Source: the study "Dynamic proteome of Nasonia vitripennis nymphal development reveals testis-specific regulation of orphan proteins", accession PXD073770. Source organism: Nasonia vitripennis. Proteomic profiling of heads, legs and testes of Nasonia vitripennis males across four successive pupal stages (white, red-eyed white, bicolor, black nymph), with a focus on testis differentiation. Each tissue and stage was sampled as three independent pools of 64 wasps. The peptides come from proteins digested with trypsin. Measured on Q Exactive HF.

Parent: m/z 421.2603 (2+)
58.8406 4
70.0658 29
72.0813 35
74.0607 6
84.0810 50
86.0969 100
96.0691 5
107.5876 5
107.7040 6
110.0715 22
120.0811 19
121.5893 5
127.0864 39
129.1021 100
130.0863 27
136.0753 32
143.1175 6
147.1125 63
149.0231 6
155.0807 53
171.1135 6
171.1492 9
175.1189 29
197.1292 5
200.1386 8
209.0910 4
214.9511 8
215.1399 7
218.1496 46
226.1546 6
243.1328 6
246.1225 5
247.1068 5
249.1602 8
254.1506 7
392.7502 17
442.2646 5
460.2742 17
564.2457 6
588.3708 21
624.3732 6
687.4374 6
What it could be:
1) GPVKLEAK | 0.99
Mods: none | Calculated monoisotopic mass: 840.5069 Da | Precursor mass error: -1.0 ppm | Explained intensity: 77% | Bond coverage: 6 of 7 | Protein: Activator of Hsp90 ATPase AHSA1-like N-terminal domain-containing protein (100114424, A0A7M7LMP7) | Order not shown by the fragments: L5-E6
Assignments:
58.8406 4 unknown
70.0658 29 immonium P
72.0813 35 immonium V
74.0607 6 unknown
84.0810 50 immonium K-NH3
86.0969 100 immonium L/I
96.0691 5 unknown
107.5876 5 unknown
107.7040 6 unknown
110.0715 22 unknown
120.0811 19 unknown
121.5893 5 unknown
127.0864 39 a2
129.1021 100 y1-H2O
130.0863 27 y1-NH3
136.0753 32 unknown
143.1175 6 unknown
147.1125 63 y1
149.0231 6 unknown
155.0807 53 b2
171.1135 6 unknown
171.1492 9 unknown
175.1189 29 unknown
197.1292 5 internal-PV
200.1386 8 y2-H2O
209.0910 4 unknown
214.9511 8 unknown
215.1399 7 internal-LE-CO
218.1496 46 y2
226.1546 6 a3
243.1328 6 internal-LE
246.1225 5 unknown
247.1068 5 unknown
249.1602 8 unknown
254.1506 7 b3
392.7502 17 y7^2+
442.2646 5 y4-H2O
460.2742 17 y4
564.2457 6 unknown
588.3708 21 y5
624.3732 6 b6
687.4374 6 y6